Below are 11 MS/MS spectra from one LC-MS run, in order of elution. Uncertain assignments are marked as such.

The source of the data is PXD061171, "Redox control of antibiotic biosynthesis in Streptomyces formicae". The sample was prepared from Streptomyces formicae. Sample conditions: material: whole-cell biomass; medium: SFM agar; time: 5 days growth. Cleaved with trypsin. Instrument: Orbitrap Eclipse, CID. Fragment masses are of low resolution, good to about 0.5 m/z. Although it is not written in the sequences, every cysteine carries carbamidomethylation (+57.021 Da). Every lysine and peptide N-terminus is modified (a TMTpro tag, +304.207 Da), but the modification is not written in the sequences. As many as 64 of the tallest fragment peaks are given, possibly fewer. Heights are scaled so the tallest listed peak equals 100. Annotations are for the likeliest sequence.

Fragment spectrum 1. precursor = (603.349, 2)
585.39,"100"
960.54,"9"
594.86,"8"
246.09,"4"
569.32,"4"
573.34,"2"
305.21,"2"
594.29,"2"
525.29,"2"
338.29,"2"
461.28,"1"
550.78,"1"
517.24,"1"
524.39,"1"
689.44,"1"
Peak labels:
246.09,y2 +AR
461.28,b1 +R
689.44,b3 +VE
960.54,b6 +AAE
Leading candidate: RVEAAEAR
Probability: 90%
Alternative assignments: none found
Theoretical neutral mass: 1204.6849 Da
Protein: enoyl-CoA hydratase (KY5_5065, A0A291QF48)
Taxon: Streptomyces formicae

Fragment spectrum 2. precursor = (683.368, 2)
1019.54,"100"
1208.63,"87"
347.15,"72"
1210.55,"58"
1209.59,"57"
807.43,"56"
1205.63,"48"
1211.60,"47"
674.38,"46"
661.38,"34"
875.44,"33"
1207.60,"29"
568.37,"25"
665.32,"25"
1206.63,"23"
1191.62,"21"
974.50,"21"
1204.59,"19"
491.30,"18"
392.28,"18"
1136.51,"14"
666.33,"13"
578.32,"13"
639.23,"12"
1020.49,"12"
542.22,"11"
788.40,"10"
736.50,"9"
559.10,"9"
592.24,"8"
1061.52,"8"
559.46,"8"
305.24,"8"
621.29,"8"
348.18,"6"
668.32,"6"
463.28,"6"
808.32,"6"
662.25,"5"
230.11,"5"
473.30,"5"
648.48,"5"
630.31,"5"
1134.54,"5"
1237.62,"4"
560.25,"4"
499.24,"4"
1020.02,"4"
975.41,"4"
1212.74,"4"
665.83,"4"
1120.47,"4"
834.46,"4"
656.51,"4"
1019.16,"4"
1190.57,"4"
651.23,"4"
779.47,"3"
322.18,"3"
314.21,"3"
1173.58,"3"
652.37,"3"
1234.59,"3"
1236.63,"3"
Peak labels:
347.15,y3 +TAR
559.10,y5 +PD
630.31,y6 +A
788.40,y8 +TG
875.44,y9 +S
974.50,y10 +V
392.28,b1 +S
491.30,b2 +V
578.32,b3 +S
736.50,b5 +TG
807.43,b6 +A
1019.54,b8 +PD
1120.47,b9 +T
1191.62,b10 +A
542.22,y5-NH3
473.30,b2-H2O
661.38,b4-H2O
1173.58,b10-H2O
463.28,a2
779.47,a6
674.38,precursor-H2O²⁺
662.25,b4-H2O 13C
808.32,b6 13C
975.41,y10 13C
Leading candidate: SVSTGAPDTAR
Probability: 99%
Alternative assignments: none found
Theoretical neutral mass: 1364.7220 Da
Protein: Uncharacterized protein (KY5_6196, A0A291QIB1)
Taxon: Streptomyces formicae

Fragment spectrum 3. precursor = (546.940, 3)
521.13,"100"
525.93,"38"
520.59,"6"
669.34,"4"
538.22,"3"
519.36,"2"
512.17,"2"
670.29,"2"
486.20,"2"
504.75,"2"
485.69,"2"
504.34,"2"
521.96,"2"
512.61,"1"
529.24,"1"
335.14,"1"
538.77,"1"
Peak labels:
669.34,y5
670.29,y5 13C
Leading candidate: FEGGQM[Oxidation]PLHM[Oxidation]R
Probability: 60%
Alternative assignments: none found

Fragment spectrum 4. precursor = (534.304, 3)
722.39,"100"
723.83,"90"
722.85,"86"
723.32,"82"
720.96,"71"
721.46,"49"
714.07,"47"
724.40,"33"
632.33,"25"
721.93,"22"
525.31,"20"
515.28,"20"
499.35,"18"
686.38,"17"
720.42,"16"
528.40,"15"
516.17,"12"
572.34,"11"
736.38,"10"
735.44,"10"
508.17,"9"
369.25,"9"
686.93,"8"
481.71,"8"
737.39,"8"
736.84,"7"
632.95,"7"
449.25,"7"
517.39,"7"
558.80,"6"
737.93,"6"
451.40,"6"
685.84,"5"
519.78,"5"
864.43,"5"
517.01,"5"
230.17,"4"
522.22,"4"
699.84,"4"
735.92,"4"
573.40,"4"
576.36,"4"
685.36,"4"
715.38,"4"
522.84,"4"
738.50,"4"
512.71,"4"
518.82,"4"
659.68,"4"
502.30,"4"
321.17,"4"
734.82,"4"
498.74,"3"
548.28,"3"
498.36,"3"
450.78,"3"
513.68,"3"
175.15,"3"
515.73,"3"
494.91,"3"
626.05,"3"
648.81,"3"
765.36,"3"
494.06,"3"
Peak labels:
175.15,y1 +R
572.34,y4 +SFY
864.43,y6 +YE
369.25,b1²⁺ +K
515.28,b3²⁺ +YE
558.80,b4²⁺ +S
632.33,b5²⁺ +F
714.07,b6²⁺ +Y
528.40,precursor-H2O³⁺
573.40,y4 13C
Leading candidate: KYESFYR
Probability: 90%
Alternative assignments: none found
Theoretical neutral mass: 1599.8906 Da
Protein: Serine/threonine-protein kinase PknG (KY5_2808, A0A291Q8I0)
Taxon: Streptomyces formicae

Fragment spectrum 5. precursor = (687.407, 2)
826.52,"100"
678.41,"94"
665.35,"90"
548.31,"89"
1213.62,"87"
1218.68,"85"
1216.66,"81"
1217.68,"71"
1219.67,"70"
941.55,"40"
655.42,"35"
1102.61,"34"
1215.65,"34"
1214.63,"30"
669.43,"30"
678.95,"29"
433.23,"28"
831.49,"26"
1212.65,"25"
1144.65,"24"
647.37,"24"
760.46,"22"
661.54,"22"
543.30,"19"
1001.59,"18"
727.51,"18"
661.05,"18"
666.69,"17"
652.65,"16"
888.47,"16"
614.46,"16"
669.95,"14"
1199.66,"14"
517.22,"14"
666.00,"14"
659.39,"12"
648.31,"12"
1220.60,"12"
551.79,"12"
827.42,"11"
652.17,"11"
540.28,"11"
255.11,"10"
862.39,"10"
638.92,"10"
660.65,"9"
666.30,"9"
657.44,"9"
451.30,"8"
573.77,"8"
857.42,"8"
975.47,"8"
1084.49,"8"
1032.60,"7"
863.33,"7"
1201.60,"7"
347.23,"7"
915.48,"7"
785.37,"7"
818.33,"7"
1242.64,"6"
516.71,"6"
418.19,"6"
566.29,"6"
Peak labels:
543.30,y5
614.46,y6 +A
727.51,y7 +L
826.52,y8 +V
941.55,y9 +D
433.23,b1 +Q
548.31,b2 +D
647.37,b3 +V
760.46,b4 +L
831.49,b5 +A
888.47,b6 +G
1001.59,b7 +L
1102.61,b8 +T
1199.66,b9 +P
255.11,y2-NH3
1084.49,b8-H2O
678.41,precursor-H2O²⁺
648.31,b3 13C
827.42,y8 13C
Leading candidate: QDVLAGLTPR
Probability: 99%
Alternative assignments: none found
Theoretical neutral mass: 1372.7999 Da

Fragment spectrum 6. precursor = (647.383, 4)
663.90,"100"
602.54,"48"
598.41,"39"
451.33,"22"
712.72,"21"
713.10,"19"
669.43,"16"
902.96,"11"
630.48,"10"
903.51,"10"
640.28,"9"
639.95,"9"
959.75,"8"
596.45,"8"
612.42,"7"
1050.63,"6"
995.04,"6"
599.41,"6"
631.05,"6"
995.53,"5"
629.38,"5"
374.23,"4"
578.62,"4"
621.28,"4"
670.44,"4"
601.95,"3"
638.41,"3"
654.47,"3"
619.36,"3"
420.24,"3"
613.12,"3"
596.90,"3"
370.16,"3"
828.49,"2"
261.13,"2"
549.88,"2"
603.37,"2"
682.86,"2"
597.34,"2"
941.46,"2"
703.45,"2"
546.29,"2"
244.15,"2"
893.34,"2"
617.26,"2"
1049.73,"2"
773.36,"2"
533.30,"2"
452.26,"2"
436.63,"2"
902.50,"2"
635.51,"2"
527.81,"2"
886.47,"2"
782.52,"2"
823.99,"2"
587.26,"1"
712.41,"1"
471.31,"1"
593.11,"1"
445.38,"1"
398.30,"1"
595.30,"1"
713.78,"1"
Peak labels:
451.33,y1 +K
598.41,y2 +F
669.43,y3 +A
654.47,b6²⁺
902.96,b11²⁺
602.54,b11³⁺
959.75,b12²⁺ +L
995.04,b13²⁺ +A
663.90,b13³⁺
712.72,b14³⁺ +F
640.28,y9²⁺ or b12³⁺
452.26,y1 13C
599.41,y2 13C
670.44,y3 13C
Leading candidate: RKPSDDEPLSALAFK
Probability: 99%
Alternative assignments: none found
Theoretical neutral mass: 2585.4999 Da
Protein: Elongation factor G (fusA, A0A291QDD4)
Taxon: Streptomyces formicae

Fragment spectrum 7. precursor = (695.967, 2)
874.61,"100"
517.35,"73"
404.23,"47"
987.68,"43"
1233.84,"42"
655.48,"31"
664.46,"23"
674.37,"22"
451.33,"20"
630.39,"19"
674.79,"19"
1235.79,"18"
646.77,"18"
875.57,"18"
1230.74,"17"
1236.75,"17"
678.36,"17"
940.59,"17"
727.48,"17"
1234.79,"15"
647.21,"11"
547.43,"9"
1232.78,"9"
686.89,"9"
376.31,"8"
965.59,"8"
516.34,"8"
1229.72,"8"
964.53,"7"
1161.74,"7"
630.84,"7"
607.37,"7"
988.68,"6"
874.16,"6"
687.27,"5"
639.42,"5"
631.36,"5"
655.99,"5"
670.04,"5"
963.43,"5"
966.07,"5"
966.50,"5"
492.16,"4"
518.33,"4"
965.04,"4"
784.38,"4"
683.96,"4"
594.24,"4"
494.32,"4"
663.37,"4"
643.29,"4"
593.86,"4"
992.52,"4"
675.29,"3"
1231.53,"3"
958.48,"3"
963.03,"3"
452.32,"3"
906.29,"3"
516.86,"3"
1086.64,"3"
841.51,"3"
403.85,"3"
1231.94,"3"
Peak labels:
451.33,y1 +K
607.37,y3 +GV
664.46,y4 +G
874.61,y6 +PI
987.68,y7 +L
494.32,y7²⁺
404.23,b1 +V
517.35,b2 +L
727.48,b4 +PI
784.38,b5 +G
841.51,b6 +G
940.59,b7 +V
376.31,a1
686.89,precursor-H2O²⁺
452.32,y1 13C
518.33,b2 13C
875.57,y6 13C
988.68,y7 13C
Leading candidate: VLPIGGVK
Probability: 99%
Alternative assignments: none found
Theoretical neutral mass: 1389.9205 Da
Protein: Lon protease (lon, A0A291QFG1)
Taxon: Streptomyces formicae

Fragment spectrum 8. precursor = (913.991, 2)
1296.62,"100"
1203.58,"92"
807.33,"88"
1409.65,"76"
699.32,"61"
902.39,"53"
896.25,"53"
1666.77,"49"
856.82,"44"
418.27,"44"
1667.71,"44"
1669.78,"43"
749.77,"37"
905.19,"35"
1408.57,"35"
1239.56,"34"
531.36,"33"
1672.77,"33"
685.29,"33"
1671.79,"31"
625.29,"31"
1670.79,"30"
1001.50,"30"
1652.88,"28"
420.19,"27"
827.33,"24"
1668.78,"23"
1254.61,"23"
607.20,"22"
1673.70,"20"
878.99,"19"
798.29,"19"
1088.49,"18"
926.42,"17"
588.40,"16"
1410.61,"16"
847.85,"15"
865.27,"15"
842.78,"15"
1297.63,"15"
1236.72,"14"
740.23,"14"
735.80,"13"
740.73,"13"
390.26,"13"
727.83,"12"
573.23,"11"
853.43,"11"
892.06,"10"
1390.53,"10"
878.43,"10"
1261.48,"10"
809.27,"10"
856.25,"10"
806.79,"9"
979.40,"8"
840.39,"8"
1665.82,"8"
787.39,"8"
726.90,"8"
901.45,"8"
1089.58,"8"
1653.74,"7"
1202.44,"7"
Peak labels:
573.23,y4
807.33,y6 +SF
979.40,y8 +AT
1239.56,y10 +PY
1296.62,y11 +G
1409.65,y12 +I
418.27,b1 +L
531.36,b2 +I
588.40,b3 +G
685.29,b4 +P
1254.61,b9
1652.88,b12 +PWD
901.45,b6-H2O
1236.72,b9-H2O
390.26,a1
905.19,precursor-H2O²⁺
1297.63,y11 13C
1410.61,y12 13C
1653.74,b12 13C
Leading candidate: LIGPYATSFPWDR
Probability: 99%
Alternative assignments: none found
Theoretical neutral mass: 1825.9688 Da
Protein: Putative membrane protein (KY5_2034, A0A291Q617)
Taxon: Streptomyces formicae

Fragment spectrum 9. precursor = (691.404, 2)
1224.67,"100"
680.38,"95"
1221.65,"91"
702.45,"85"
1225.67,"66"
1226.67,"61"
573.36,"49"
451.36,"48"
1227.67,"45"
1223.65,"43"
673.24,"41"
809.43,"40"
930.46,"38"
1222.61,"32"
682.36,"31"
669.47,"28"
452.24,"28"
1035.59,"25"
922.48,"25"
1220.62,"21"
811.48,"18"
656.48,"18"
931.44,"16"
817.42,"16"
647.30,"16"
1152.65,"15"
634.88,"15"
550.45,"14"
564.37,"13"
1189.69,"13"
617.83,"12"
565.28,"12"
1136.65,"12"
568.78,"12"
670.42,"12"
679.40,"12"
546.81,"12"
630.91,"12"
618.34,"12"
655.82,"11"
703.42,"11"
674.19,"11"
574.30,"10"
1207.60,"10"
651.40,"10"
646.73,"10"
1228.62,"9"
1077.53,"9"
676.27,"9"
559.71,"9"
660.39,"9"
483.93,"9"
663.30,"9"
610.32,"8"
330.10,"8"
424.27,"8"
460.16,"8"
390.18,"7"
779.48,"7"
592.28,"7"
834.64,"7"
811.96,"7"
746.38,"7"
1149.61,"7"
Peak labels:
460.16,y4
573.36,y5 +L
702.45,y6 +E
817.42,y7 +D
930.46,y8 +L
452.24,b1 +F
680.38,b3 +LD
809.43,b4 +E
922.48,b5 +L
1035.59,b6 +I
1136.65,b7 +T
1207.60,b8 +A
1189.69,b8-H2O
424.27,a1
682.36,precursor-H2O²⁺
574.30,y5 13C
703.42,y6 13C
931.44,y8 13C
Leading candidate: FLDELITAR
Probability: 99%
Alternative assignments: none found
Theoretical neutral mass: 1380.7938 Da
Protein: DNA replication and repair protein RecF (recF, A0ABY3WUB8)
Taxon: Streptomyces formicae

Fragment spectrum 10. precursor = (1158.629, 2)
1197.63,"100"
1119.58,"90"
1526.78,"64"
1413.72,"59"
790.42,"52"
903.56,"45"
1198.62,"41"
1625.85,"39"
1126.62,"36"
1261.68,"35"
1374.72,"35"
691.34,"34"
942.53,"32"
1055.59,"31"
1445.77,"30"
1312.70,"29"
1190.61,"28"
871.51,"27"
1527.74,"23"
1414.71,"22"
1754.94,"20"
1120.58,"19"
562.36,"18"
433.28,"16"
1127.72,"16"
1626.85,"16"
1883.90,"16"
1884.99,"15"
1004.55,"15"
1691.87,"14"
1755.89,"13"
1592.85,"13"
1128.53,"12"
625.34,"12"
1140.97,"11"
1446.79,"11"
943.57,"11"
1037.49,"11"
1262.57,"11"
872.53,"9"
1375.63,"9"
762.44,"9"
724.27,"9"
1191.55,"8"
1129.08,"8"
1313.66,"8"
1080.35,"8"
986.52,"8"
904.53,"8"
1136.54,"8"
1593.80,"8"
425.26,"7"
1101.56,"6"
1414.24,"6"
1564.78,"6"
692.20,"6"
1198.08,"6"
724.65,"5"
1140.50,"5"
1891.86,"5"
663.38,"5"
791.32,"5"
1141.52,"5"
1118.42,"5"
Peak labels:
425.26,y3 +LHR
625.34,y5 +AE
724.27,y6 +V
871.51,y7 +F
942.53,y8 +A
1055.59,y9 +L
1126.62,y10 +A
1197.63,y11 +A
1312.70,y12 +D
1413.72,y13 +T
1526.78,y14 +L
1625.85,y15 +V
1754.94,y16 +E
1883.90,y17 +E
433.28,b1 +Q
562.36,b2 +E
691.34,b3 +E
790.42,b4 +V
903.56,b5 +L
1004.55,b6 +T
1119.58,b7 +D
1190.61,b8 +A
1261.68,b9 +A
1374.72,b10 +L
1445.77,b11 +A
1592.85,b12 +F
1691.87,b13 +V
1891.86,b15 +AE
1037.49,y9-H2O
986.52,b6-H2O
1101.56,b7-H2O
663.38,a3
762.44,a4
1564.78,a12
692.20,b3 13C
791.32,b4 13C
872.53,y7 13C
904.53,b5 13C
943.57,y8 13C
1120.58,b7 13C
1127.72,y10 13C
1191.55,b8 13C
1262.57,b9 13C
1313.66,y12 13C
1375.63,b10 13C
1446.79,b11 13C
1527.74,y14 13C
1593.80,b12 13C
1626.85,y15 13C
1755.89,y16 13C
1884.99,y17 13C
Leading candidate: QEEVLTDAALAFVAELHR
Probability: 99%
Alternative assignments: none found
Theoretical neutral mass: 2315.2446 Da

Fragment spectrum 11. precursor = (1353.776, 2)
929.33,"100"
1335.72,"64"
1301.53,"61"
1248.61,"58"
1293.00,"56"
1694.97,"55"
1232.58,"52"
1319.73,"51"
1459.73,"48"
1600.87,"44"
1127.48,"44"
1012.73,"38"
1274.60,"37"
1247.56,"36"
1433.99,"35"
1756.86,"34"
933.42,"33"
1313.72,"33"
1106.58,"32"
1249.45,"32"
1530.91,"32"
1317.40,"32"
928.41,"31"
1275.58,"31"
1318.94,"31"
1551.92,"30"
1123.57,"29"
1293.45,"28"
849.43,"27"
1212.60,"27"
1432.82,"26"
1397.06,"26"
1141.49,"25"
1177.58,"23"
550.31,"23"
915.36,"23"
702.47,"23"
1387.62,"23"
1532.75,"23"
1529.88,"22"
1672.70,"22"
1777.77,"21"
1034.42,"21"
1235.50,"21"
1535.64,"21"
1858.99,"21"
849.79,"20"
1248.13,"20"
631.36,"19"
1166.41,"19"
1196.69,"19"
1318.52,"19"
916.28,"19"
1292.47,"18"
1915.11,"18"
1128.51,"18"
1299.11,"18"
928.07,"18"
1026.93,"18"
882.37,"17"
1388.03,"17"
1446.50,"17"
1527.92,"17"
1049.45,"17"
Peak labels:
550.31,y2 +VK
1012.73,y6
1127.48,y7 +D
1274.60,y8 +F
1387.62,y9 +L
1529.88,y11 +AA
1600.87,y12 +A
1756.86,y14 +GV
929.33,y15²⁺ +T
631.36,b3 +NIV
702.47,b4 +A
1106.58,b8
1177.58,b9 +A
1248.61,b10 +A
1319.73,b11 +A
1432.82,b12 +L
1694.97,b14 +FD
1915.11,b16 +YG
933.42,b6-NH3
849.43,y5 or b5
1128.51,y7 13C
1249.45,b10 13C
1275.58,y8 13C
Leading candidate: NIVAFTGVAAALFDYGIEVK
Probability: 99%
Alternative assignments: none found
Theoretical neutral mass: 2705.5289 Da
Protein: Desferrioxamine E transporter (KY5_2920, A0A291Q8Q3)
Taxon: Streptomyces formicae